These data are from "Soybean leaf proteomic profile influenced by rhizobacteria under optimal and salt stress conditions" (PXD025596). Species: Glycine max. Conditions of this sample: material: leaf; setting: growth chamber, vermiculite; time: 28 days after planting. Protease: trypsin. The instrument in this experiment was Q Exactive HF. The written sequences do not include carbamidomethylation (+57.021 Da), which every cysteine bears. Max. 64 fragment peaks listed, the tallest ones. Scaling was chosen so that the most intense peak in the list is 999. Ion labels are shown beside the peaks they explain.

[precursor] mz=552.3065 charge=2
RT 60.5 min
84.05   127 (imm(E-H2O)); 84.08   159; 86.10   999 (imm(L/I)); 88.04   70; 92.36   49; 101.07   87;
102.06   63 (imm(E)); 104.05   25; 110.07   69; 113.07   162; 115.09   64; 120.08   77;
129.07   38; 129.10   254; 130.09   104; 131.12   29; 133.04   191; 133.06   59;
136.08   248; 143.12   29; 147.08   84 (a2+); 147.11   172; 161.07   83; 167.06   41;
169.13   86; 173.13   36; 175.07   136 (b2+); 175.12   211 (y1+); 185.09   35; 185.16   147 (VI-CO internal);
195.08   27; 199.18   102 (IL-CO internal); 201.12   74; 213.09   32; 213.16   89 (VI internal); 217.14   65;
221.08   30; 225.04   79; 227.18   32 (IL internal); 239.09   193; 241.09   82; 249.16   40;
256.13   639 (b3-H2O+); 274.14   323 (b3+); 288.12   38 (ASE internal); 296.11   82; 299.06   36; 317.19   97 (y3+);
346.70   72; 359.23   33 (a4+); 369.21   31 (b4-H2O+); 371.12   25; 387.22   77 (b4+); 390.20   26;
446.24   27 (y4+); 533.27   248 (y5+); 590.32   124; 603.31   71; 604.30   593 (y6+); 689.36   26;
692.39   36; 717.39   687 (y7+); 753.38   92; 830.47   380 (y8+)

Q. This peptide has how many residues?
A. The peptide is 11 residues long.

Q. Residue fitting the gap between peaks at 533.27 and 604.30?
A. The difference is 71.03, which corresponds to alanine (A), residue mass 71.04.

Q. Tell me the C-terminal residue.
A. It is arginine (R).

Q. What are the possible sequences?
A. SSVILASEAAR, probability 0.99

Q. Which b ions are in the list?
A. b2, b3 and b4.

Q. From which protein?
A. Band 7 domain-containing protein (LOC100776545, I1JYF7), residues 246 to 256 (other genes whose proteins hold it: 2).